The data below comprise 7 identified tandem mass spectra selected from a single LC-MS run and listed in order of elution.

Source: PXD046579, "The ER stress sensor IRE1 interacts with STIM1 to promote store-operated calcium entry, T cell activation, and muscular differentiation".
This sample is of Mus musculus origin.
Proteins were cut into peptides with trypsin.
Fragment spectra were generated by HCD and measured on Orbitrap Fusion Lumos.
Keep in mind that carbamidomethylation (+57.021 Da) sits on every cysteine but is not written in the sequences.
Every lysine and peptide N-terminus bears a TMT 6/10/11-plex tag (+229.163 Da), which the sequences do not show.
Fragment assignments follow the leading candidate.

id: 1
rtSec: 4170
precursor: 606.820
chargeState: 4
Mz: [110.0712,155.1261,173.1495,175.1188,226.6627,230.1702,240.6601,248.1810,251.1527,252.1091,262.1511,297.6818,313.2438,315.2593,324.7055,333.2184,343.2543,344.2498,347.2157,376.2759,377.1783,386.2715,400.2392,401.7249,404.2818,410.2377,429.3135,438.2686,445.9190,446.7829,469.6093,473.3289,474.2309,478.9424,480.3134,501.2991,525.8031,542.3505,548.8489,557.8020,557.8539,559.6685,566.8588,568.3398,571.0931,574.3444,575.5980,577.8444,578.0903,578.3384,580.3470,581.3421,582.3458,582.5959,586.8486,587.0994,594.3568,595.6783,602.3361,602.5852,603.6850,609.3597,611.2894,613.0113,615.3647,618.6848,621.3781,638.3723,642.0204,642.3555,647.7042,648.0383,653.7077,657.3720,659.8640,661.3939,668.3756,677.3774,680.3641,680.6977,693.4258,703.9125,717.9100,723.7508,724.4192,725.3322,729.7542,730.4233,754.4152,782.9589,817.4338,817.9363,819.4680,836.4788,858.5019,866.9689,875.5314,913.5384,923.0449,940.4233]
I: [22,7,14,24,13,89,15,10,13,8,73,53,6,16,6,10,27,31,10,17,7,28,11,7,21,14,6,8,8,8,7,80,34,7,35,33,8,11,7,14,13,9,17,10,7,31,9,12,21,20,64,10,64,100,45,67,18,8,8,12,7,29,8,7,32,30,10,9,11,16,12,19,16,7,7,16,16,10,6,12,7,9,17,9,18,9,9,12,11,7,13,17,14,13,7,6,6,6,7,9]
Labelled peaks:
175.1188,y1
262.1511,y2
377.1783,y3
474.2309,y4
611.2894,y5
725.3322,y6
940.4233,y8
754.4152,y11^2
343.2543,b1
480.3134,b2
240.6601,b2^2
594.3568,b3
297.6818,b3^2
693.4258,b4
347.2157,b4^2
817.4338,y13-H3PO4^2
866.9689,y14-H3PO4^2
819.4680,b6-H3PO4
410.2377,b6-H3PO4^2
858.5019,b12-H3PO4^2
315.2593,a1
110.0712,H immonium
230.1702,cleaved tag
817.9363,y13-H3PO4^2+i
ID: IHNVGS(ph)PLKSQNHPDSR
Reliability: near certain, 99%
Chemical formula: C95[13C]8H169N30[15N]2O33P | Theoretical neutral mass: 2423.2477 Da | Intensity explained: 29%

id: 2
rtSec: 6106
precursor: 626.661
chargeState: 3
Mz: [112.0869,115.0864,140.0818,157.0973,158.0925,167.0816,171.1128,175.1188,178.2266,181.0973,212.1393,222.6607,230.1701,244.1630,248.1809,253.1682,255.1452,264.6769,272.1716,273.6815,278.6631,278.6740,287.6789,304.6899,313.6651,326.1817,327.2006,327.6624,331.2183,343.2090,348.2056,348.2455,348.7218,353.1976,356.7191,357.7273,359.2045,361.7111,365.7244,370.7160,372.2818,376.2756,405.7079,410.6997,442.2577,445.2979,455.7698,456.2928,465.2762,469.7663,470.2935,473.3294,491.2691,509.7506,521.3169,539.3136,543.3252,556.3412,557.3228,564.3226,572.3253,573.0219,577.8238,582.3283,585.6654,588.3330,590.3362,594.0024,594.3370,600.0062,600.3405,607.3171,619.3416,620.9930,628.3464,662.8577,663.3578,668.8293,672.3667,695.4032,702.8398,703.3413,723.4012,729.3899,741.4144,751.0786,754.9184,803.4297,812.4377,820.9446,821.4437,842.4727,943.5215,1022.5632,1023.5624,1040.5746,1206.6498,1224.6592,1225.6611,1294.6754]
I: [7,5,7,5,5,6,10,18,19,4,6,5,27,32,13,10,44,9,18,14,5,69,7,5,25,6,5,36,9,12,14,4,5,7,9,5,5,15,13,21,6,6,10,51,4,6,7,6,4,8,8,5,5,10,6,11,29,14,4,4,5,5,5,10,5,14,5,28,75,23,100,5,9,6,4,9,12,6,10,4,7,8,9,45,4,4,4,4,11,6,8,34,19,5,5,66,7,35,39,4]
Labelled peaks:
175.1188,y1
272.1716,y2
343.2090,y3
456.2928,y4
543.3252,y5
672.3667,y6
729.3899,y7
842.4727,y8
943.5215,y9
1040.5746,y10
1224.6592,y12
331.2183,b1
244.1630,b2^2
327.6624,b3^2
158.0925,y1-NH3
255.1452,y2-NH3
326.1817,y3-NH3
1022.5632,y10-H2O
1206.6498,y12-H2O
470.2935,b2-NH3
556.3412,b3-H3PO4
278.6740,b3-H3PO4^2
327.2006,b4-H3PO4^2
370.7160,b5-H3PO4^2
410.6997,b5-H2O^2
469.7663,b7-H3PO4^2
509.7506,b7-H2O^2
619.3416,b10-H3PO4^2
662.8577,b11-H3PO4^2
702.8398,b11-H2O^2
754.9184,b13-H3PO4^2
594.0024,p-H3PO4^3
171.1128,LG internal
112.0869,R-NH3 immonium
230.1701,cleaved tag
663.3578,b11-H3PO4^2+i
703.3413,b11-H2O^2+i
1023.5624,y10-H2O+i
1225.6611,y12+i
ID: TRS(ph)PSPTLGESLAPR
Reliability: near certain, 99%
Chemical formula: C74[13C]4H134N22[15N]O28P | Theoretical neutral mass: 1876.9611 Da | Intensity explained: 56%

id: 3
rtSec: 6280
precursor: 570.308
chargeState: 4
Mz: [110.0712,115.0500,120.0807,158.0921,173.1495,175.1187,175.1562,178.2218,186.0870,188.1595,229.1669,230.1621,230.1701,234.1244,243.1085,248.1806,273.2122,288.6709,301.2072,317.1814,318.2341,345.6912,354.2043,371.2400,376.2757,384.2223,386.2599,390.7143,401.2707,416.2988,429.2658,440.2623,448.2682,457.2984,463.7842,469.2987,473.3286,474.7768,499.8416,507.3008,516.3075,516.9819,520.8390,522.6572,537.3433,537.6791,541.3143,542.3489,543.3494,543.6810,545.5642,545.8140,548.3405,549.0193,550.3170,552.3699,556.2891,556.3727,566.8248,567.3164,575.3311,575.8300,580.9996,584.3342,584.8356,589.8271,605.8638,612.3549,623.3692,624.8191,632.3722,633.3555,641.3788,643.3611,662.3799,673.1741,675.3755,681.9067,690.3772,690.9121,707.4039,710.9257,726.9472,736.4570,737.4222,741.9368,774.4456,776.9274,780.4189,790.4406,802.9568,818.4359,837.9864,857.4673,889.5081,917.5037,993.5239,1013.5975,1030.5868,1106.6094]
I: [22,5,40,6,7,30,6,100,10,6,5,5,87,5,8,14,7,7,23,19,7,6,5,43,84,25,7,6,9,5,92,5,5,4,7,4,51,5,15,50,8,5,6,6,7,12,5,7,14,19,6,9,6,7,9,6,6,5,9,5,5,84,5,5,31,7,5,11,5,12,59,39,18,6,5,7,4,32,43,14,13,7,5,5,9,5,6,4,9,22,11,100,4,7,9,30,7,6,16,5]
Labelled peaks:
175.1187,y1
371.2400,y3
556.2891,y7^2
624.8191,y8^2
301.2072,b1
429.2658,b2
633.3555,b4
690.3772,b5
818.4359,b6
917.5037,b7
1030.5868,b8
580.9996,b12^3
158.0921,y1-NH3
440.2623,y4-H3PO4
463.7842,y6-H3PO4^2
1013.5975,y7-H3PO4
507.3008,y7-H3PO4^2
575.8300,y8-H3PO4^2
632.3722,y9-H3PO4^2
681.9067,y10-H3PO4^2
774.4456,y12-H3PO4^2
802.9568,y13-H3PO4^2
273.2122,a1
401.2707,a2
548.3405,a3
662.3799,a5
790.4406,a6
889.5081,a7
545.8140,p-H3PO4^4
115.0500,GG internal
186.0870,GQ internal
243.1085,GGQ internal
110.0712,H immonium
120.0807,F immonium
230.1701,cleaved tag
ID: AQFGGQVLHSKES(ph)PVR
Reliability: near certain, 98%
Chemical formula: C92[13C]8H163N26[15N]2O30P | Theoretical neutral mass: 2277.2037 Da | Intensity explained: 56%

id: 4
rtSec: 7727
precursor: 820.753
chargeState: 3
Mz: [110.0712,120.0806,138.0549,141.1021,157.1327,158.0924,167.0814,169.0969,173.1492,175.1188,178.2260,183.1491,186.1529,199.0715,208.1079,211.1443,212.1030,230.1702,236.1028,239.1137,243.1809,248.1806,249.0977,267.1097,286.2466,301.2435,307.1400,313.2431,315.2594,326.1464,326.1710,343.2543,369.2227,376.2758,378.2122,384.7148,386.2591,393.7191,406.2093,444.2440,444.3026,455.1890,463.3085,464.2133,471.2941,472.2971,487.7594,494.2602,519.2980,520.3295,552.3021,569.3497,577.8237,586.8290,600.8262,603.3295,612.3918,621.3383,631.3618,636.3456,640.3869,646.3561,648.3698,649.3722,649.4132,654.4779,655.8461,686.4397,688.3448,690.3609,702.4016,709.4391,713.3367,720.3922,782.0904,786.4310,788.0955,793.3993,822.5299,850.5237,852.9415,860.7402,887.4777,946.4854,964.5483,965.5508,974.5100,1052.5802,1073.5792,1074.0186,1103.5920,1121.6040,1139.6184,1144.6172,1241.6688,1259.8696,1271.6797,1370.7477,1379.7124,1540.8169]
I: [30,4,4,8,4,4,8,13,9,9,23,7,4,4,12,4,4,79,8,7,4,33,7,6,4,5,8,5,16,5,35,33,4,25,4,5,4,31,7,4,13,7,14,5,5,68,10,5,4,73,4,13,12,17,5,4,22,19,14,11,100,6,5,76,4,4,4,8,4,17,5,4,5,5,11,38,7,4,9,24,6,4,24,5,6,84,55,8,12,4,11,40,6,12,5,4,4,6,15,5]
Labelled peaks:
376.2758,y1
463.3085,y2
520.3295,y3
649.3722,y4
786.4310,y5
393.7191,y5^2
887.4777,y6
444.2440,y6^2
974.5100,y7
487.7594,y7^2
1073.5792,y8
1144.6172,y9
1241.6688,y10
621.3383,y10^2
343.2543,b1
472.2971,b2
569.3497,b3
640.3869,b4
850.5237,b6
965.5508,b7
1052.5802,b8
631.3618,y4-H2O
384.7148,y5-H2O^2
655.8461,y11-H3PO4^2
1121.6040,b9-H3PO4
315.2594,a1
444.3026,a2
612.3918,a4
822.5299,a6
788.0955,p-H3PO4^3
141.1021,PA-CO internal
169.0969,PA internal
183.1491,PL-CO internal
211.1443,PL internal
239.1137,TH internal
249.0977,HE-H2O internal
267.1097,HE internal
326.1464,STH internal
326.1710,PLD internal
455.1890,STHE internal
494.2602,PAPLD internal
110.0712,H immonium
230.1702,cleaved tag
ID: LEPAPLDSS(ph)PAVSTHEGSK
Reliability: near certain, 99%
Chemical formula: C98[13C]8H173N24[15N]2O38P | Theoretical neutral mass: 2459.2351 Da | Intensity explained: 73%

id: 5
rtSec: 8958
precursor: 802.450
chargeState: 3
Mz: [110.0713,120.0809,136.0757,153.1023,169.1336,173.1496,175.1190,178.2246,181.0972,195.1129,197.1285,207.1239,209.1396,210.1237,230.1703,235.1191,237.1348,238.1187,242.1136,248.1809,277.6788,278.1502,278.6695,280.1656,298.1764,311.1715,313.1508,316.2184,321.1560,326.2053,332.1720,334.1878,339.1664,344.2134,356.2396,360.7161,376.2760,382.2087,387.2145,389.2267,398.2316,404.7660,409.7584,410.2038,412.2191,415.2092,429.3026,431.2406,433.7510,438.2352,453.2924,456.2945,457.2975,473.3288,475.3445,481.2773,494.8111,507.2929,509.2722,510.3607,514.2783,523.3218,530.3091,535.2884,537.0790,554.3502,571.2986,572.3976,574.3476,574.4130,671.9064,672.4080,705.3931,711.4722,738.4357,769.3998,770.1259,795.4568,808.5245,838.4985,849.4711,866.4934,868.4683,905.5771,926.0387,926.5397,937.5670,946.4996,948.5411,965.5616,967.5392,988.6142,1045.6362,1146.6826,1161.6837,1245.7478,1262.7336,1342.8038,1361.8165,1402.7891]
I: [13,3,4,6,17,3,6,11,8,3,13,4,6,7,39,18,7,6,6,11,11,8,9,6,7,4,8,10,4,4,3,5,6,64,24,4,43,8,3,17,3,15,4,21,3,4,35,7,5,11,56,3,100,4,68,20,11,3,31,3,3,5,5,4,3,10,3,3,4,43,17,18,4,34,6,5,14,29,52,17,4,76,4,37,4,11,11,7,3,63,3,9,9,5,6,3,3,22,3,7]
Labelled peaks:
376.2760,y1
475.3445,y2
574.4130,y3
711.4722,y4
356.2396,y4^2
808.5245,y5
404.7660,y5^2
905.5771,y6
453.2924,y6^2
344.2134,b1
457.2975,b2
554.3502,b3
738.4357,b5
795.4568,b6
866.4934,b7
965.5616,b8
1161.6837,b10
1262.7336,b11
988.6142,y7-H3PO4
494.8111,y7-H3PO4^2
535.2884,y7-NH3^2
1045.6362,y8-H3PO4
523.3218,y8-H3PO4^2
1146.6826,y9-H3PO4
1245.7478,y10-H3PO4
1342.8038,y11-H3PO4
671.9064,y11-H3PO4^2
926.0387,y17-H3PO4^2
849.4711,b7-NH3
948.5411,b8-NH3
1402.7891,b13-H3PO4
316.2184,a1
429.3026,a2
838.4985,a7
937.5670,a8
169.1336,VP-CO internal
195.1129,PP internal
197.1285,VP internal
207.1239,PH-CO internal
209.1396,HV-CO internal
235.1191,PH internal
237.1348,HV internal
242.1136,PSG internal
280.1656,PVT-H2O internal
298.1764,PVT internal
313.1508,PSGA internal
332.1720,PPH internal
334.1878,PHV internal
339.1664,PPSG internal
410.2038,PPSGA internal
412.2191,PSGAV internal
431.2406,PPHV internal
509.2722,PPSGAV internal
530.3091,PPHVV internal
110.0713,H immonium
230.1703,cleaved tag
672.4080,y11-H3PO4^2+i
ID: NLPPSGAVPVTGT(ph)PPHVVK
Reliability: near certain, 99%
Chemical formula: C101[13C]8H180N25[15N]2O31P | Theoretical neutral mass: 2404.3285 Da | Intensity explained: 82%

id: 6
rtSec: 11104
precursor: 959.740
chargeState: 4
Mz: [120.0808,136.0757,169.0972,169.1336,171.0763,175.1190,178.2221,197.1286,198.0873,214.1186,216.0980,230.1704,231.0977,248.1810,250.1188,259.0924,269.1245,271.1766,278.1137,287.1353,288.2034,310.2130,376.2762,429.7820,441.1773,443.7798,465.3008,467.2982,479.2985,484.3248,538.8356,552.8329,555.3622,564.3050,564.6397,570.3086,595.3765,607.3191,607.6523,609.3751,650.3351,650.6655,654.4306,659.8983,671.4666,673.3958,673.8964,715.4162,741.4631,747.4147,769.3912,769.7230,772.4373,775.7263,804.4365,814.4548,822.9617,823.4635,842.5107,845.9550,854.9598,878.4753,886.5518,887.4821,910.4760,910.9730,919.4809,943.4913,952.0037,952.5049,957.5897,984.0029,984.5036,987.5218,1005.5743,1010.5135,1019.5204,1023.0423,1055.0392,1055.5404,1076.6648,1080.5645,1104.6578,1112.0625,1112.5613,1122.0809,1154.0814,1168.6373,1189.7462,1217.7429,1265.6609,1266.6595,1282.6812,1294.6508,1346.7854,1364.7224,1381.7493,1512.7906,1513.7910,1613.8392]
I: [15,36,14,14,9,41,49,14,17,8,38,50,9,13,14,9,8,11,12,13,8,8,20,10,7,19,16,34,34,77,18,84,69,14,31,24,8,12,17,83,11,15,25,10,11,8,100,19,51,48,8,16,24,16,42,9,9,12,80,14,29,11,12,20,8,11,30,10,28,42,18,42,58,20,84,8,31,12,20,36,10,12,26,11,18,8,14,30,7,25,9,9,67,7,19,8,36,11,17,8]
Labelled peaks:
175.1190,y1
288.2034,y2
484.3248,y4
555.3622,y5
654.4306,y6
741.4631,y7
842.5107,y8
1005.5743,y9
1168.6373,y10
1282.6812,y11
1381.7493,y12
1512.7906,y13
1613.8392,y14
886.5518,b4
443.7798,b4^2
957.5897,b5
479.2985,b5^2
1104.6578,b6
552.8329,b6^2
1217.7429,b7
609.3751,b7^2
1346.7854,b8
673.8964,b8^2
747.4147,b9^2
804.4365,b10^2
854.9598,b11^2
919.4809,b12^2
984.0029,b13^2
1019.5204,b14^2
1055.0392,b15^2
1112.0625,b16^2
271.1766,y2-NH3
467.2982,y4-NH3
1265.6609,y11-NH3
1364.7224,y12-NH3
845.9550,b11-H2O^2
910.4760,b12-H2O^2
910.9730,b12-NH3^2
1010.5135,b14-H2O^2
1154.0814,b17-NH3^2
1076.6648,a6
1189.7462,a7
169.0972,AP internal
169.1336,PV-CO internal
197.1286,PV internal
198.0873,NT-H2O internal
214.1186,VN internal
216.0980,NT internal
231.0977,TE internal
250.1188,NY-CO internal
259.0924,EE internal
269.1245,ANT-H2O internal
278.1137,NY internal
287.1353,ANT internal
310.2130,PVL internal
441.1773,NYY internal
120.0808,F immonium
136.0757,Y immonium
230.1704,cleaved tag
984.5036,b13^2+i
1055.5404,b15^2+i
1112.5613,b16^2+i
1266.6595,y11-NH3+i
1513.7910,y13+i
ID: GKNQAFIEM(ox)NTEEAANTMVNYYTSVAPVLR
Reliability: near certain, 99%
Chemical formula: C162[13C]8H269N41[15N]2O53S2 | Theoretical neutral mass: 3834.9326 Da | Intensity explained: 76%

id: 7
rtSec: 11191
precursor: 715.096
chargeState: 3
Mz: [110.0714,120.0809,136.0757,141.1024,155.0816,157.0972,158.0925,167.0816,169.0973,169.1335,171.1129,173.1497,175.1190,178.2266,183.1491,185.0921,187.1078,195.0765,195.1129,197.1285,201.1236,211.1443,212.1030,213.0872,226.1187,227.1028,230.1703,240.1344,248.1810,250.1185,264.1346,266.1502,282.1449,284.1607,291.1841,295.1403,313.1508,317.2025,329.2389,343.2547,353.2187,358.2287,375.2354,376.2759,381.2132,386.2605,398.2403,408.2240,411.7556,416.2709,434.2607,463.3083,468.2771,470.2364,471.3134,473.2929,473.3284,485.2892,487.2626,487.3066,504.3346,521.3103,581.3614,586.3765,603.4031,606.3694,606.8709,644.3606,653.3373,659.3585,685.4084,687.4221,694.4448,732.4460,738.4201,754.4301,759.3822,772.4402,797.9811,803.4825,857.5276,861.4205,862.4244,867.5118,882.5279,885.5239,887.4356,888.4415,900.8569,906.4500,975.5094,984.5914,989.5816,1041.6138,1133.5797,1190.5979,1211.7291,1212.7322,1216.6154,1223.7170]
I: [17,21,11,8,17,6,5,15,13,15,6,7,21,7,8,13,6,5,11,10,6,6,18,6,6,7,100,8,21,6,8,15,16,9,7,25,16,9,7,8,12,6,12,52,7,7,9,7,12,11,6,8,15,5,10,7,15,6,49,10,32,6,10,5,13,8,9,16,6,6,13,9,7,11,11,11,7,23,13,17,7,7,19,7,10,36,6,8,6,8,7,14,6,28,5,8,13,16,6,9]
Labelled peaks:
376.2759,y1
504.3346,y2
603.4031,y3
732.4460,y4
803.4825,y5
989.5816,y7
343.2547,b1
471.3134,b2
685.4084,b4
772.4402,b5
885.5239,b6
984.5914,b7
1041.6138,b8
487.3066,y2-NH3
586.3765,y3-NH3
754.4301,b5-H2O
867.5118,b6-H2O
1223.7170,b10-H2O
857.5276,a6
230.1703,cleaved tag
ID: LQVDSLVGLSVAEVQK
Reliability: near certain, 99%
Chemical formula: C90[13C]8H169N21[15N]2O29 | Theoretical neutral mass: 2142.2666 Da | Intensity explained: 33%